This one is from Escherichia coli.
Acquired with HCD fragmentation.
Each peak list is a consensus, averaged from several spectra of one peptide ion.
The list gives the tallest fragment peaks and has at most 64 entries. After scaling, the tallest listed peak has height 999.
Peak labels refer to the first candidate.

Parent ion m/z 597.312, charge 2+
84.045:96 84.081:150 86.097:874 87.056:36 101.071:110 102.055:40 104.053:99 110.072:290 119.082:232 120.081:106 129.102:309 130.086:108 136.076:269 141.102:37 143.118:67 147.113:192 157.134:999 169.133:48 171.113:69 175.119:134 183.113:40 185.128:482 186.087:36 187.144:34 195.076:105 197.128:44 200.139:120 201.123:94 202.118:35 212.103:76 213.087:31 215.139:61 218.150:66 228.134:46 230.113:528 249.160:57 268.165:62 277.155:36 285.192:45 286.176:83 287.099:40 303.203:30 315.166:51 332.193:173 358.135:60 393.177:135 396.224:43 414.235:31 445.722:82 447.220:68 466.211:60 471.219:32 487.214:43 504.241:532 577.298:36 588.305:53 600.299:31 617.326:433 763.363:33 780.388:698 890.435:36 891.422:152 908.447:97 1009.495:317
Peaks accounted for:
147.113 → y1
218.150 → y2
332.193 → y3
447.220 → y4
504.241 → y5
617.326 → y6
780.388 → y7
908.447 → y8
1009.495 → y9
185.128 → b2
286.176 → b3
414.235 → b4
577.298 → b5
129.102 → y1-H2O
130.086 → y1-NH3
200.139 → y2-H2O
201.123 → y2-NH3
315.166 → y3-NH3
487.214 → y5-NH3
600.299 → y6-NH3
763.363 → y7-NH3
890.435 → y8-H2O
891.422 → y8-NH3
445.722 → y8-H2O²⁺
268.165 → b3-H2O
396.224 → b4-H2O
157.134 → a2
588.305 → p-H2O²⁺
143.118 → IG-CO internal
171.113 → IG internal
186.087 → NA internal
187.144 → IT-CO internal
197.128 → IT-H2O internal
202.118 → TQ-CO internal
212.103 → TQ-H2O internal
215.139 → IT internal
230.113 → TQ internal
249.160 → YI-CO internal
277.155 → YI internal
287.099 → GDN internal
358.135 → GDNA internal
393.177 → TQY internal
84.045 → immonium Q-NH3
84.081 → immonium K-NH3
86.097 → immonium L/I
87.056 → immonium N
101.071 → immonium Q
136.076 → immonium Y
Possible sequences:
* AITQYIGDNAK (prob. 99%)
Chemical formula: C52H84N14O18
Monoisotopic mass: 1192.6088 Da
Cleavages seen: 9 of 10
Protein: Uncharacterized protein YjgR (yjgR, P39342)
Position in protein: 156-166
Taxon: Escherichia coli